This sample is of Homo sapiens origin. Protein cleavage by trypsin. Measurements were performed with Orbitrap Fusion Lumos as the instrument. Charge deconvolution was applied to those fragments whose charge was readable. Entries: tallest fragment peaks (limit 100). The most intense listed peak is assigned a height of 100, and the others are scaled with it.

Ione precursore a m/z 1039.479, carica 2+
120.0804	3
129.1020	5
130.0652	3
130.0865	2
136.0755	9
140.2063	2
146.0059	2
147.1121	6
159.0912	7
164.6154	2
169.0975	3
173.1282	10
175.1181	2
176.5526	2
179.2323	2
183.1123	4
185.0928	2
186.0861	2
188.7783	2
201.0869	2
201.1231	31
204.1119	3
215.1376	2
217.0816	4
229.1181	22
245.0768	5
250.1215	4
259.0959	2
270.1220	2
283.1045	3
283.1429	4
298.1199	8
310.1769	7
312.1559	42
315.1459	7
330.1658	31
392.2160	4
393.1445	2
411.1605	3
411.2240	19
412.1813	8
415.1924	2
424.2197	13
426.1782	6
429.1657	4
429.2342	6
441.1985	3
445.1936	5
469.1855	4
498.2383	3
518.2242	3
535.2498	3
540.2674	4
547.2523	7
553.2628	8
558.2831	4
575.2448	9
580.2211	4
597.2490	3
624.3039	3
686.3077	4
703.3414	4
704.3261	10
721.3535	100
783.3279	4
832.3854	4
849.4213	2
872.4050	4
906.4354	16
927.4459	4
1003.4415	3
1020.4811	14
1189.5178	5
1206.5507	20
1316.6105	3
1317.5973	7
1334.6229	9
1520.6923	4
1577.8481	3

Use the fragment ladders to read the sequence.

The precursor sits at m/z 1039.479 with charge 2+, so the neutral mass is 2076.943 Da.

Take water plus a proton (19.018) as the start and read the y series from the C-terminus:
y1 147.1121: +128.0943 = K
y2 310.1769: +163.0648 = Y
y3 424.2197: +114.0428 = N
y4 553.2628: +129.0431 = E
y5 624.3039: +71.0411 = A
y6 721.3535: +97.0496 = P
y7 849.4213: +128.0678 = Q
y8 906.4354: +57.0141 = G
y9 1020.4811: +114.0457 = N
y10 1206.5507: +186.0696 = W
y11 1334.6229: +128.0722 = Q
y12 1520.6923: +186.0694 = W
Remainder from the last y ion to MH+: 557.26 = a gap, left open

The b ladder begins at 1.007 (a proton) and is read from the N-terminus:
b2 229.1181: +228.1108 = a gap consistent with D + L/I, or E + V, or M + P
b3 330.1658: +101.0477 = T
b4 429.2342: +99.0684 = V
b5 558.2831: +129.0489 = E
b7 872.4050: +314.1219 = a gap consistent with Q + W

That gives {228.1108}TVEWQWNGQPAENYK; these steps do not settle the rest.

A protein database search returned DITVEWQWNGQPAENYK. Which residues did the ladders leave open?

228.1108 = DI (calculated 228.111)
Total: 2076.954 Da calculated, 2076.943 Da from the precursor.

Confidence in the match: 0.99
Fragment matches:
y(1)-H2O 129.10
y(1)-NH3 130.09
Y immonium 136.08
y(1) 147.11
W immonium 159.09
int PA 169.10
int GQ 186.09
int AE 201.09
a(2) 201.12
int IT 215.14
b(2) 229.12
int GQP 283.14
y(2) 310.18
b(3)-H2O 312.16
int WQ 315.15
b(3) 330.17
b(4)-H2O 411.22
int PAEN 412.18
y(3) 424.22
b(4) 429.23
y(4)-H2O 535.25
b(5)-H2O 540.27
y(4) 553.26
b(5) 558.28
int PAENY 575.24
y(5) 624.30
y(6)-H2O 703.34
y(6)-NH3 704.33
y(6) 721.35
y(7)-NH3 832.39
y(7) 849.42
b(7) 872.41
y(8) 906.44
y(9)-NH3 1003.44
y(9) 1020.48
y(10)-NH3 1189.52
y(10) 1206.55
y(11)-H2O 1316.61
y(11)-NH3 1317.60
y(11) 1334.62
y(12) 1520.69